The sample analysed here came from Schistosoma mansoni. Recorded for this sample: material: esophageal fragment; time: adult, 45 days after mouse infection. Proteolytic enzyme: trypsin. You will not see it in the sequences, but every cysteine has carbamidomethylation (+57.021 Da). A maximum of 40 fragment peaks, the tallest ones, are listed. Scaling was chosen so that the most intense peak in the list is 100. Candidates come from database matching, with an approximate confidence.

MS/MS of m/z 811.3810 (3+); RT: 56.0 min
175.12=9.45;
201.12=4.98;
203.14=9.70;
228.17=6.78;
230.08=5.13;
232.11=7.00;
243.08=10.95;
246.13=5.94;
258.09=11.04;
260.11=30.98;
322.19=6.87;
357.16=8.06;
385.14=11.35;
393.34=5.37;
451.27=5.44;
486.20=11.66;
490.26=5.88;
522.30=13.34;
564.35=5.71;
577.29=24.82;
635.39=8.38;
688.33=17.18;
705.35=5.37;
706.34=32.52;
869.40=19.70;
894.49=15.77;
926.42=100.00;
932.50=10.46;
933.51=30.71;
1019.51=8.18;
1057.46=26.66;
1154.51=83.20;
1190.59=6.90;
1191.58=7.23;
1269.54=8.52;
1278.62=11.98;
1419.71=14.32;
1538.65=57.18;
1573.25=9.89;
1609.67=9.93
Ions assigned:
175.12 → y1
490.26 → y4
577.29 → y5
706.34 → y6
869.40 → y7
926.42 → y8
1057.46 → y9
1154.51 → y10
1269.54 → y11
1538.65 → y14
1609.67 → y15
260.11 → b2
894.49 → b8
1278.62 → b12
688.33 → b13^2
232.11 → a2
201.12 → internal IS
322.19 → internal LHA
385.14 → internal PGDD
451.27 → internal SILH
Sequence: VCISILHAPGDDPMGYESSVER - very strong
Mods: only the fixed ones; Chemical formula: C103H162N28O36S2; Calculated monoisotopic mass: 2431.1148 Da; Precursor error: +2.6 ppm; Bond coverage: 12 of 21; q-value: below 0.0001; Protein: Ubiquitin-conjugating enzyme E2 G2 (G4LWV8); Location: 88-109; Measured neutral mass: 2431.121 Da; Order not fixed by the main ion series: V1-C2, I3-H7, P9-D11, S19-E21